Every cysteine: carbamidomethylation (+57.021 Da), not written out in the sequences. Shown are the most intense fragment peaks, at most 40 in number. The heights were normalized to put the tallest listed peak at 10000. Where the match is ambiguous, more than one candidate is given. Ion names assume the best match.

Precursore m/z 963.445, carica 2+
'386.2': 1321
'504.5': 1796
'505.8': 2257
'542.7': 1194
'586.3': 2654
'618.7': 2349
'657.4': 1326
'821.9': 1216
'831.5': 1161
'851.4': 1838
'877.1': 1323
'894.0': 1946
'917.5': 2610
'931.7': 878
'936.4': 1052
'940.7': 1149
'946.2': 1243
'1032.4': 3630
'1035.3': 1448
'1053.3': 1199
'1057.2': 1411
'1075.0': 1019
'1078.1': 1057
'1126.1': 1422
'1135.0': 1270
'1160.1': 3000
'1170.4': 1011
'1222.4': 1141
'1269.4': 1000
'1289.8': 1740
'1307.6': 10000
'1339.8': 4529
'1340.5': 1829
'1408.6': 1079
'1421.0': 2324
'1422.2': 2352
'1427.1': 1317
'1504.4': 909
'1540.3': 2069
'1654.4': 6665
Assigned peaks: y3 at 386.2; y5 at 586.3; y6 at 657.4; y14-H2O++ at 831.5; b7-NH3 at 877.1; y8 at 917.5; y9 at 1032.4; y10 at 1160.1; b10 at 1269.4; y11 at 1307.6; b11 at 1340.5; b13 at 1540.3; b14 at 1654.4
Candidate: DMQMIFQDPYASLNPR
Estimated confidence: confident
Alternatives: none found
Mods: none
From protein: Oligopeptide transport system ATP-binding protein (C8U37_10838, A0A2T5IKX5)
Residues: 94-109
Protein's organism: Trichococcus patagoniensis
Observed mass: 1924.875 Da
Order not fixed by the main ion series: D1-I5, P9-Y10, S12-L13, P15-R16

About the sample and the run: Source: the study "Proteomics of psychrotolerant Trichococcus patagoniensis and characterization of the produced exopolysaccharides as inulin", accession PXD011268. The sample comes from Trichococcus patagoniensis. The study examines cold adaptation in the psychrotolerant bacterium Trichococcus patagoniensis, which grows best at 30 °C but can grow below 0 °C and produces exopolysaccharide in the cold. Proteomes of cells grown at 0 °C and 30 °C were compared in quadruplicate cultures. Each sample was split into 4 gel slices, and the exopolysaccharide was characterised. The sample: strain: DSM 18806T; material: cells; treatment: growth at 30 °C; extract: French press lysate, in-gel tryptic digest; fraction: gel slice c. Digestion enzyme: trypsin. Fragmentation was carried out by CID, with LTQ Orbitrap as the instrument. MS2 resolution: low (0.5 m/z tolerance).